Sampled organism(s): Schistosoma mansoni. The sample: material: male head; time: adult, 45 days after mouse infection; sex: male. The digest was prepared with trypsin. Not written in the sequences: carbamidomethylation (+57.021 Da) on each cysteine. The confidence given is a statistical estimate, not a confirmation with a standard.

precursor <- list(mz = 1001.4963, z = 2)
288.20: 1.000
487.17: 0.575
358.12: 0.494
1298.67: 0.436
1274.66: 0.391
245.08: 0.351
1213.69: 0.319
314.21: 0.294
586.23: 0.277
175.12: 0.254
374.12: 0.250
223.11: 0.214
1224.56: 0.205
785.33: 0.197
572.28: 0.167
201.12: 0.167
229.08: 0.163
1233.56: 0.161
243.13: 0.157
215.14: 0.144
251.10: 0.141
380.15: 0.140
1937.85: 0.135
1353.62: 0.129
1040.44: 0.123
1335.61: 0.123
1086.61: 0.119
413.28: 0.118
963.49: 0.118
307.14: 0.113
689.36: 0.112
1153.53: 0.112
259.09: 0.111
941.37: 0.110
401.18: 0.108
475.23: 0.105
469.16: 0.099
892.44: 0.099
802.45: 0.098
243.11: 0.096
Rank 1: LENQDQPTLAEMTEAAIK, probability 60%
Observed mass: 2000.978 Da
Fragment annotation: 215.14 is a2, 243.13 is b2, 314.21 is y3-NH3, 892.44 is y8, 963.49 is y9, 1274.66 is y12, 1353.62 is b12-NH3